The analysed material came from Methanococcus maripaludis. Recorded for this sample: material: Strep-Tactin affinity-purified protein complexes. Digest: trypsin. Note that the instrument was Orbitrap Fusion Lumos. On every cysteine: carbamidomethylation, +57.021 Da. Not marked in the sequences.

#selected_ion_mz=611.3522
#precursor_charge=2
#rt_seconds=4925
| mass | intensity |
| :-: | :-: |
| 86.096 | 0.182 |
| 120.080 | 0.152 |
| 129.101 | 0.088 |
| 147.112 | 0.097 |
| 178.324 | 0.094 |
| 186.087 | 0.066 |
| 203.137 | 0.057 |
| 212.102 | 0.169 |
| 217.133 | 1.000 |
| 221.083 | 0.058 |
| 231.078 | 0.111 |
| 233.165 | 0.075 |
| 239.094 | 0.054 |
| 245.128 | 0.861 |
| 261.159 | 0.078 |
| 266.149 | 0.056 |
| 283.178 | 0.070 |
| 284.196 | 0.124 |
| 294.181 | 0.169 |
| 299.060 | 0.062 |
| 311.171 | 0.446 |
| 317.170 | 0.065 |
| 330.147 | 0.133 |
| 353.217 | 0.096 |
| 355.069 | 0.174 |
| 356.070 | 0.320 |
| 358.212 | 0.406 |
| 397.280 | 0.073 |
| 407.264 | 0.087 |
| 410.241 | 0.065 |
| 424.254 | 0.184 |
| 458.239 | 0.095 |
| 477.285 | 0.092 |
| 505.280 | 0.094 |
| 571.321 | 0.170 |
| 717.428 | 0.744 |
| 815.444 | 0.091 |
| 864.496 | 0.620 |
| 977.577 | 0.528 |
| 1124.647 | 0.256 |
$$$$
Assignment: PFLFPNVIFK, 0.99
Modifications: none; Calculated monoisotopic mass: 1220.6958 Da; Mass error: -4.8 ppm; Share of listed intensity explained: 80%; Bond coverage: 7 of 9; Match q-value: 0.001; Measured neutral mass: 1220.690 Da; Residues whose order the peaks leave open: P5-V7
Peak annotations: a2+ = 217.133, b2+ = 245.128, y6+ = 717.428, y7+ = 864.496, y8+ = 977.577, internal PNV = 311.171, b3+ = 358.212, y9+ = 1124.647, internal PNVI = 424.254, imm(L/I) = 86.096, internal PNVIF = 571.321, y2+ = 294.181, internal PN = 212.102, imm(F) = 120.080, y1+ = 147.112, internal FPNV = 458.239, b4+ = 505.280, a4+ = 477.285, b7+ = 815.444, y1-H2O+ = 129.101, y3+ = 407.264, internal FL = 261.159, internal FL-CO = 233.165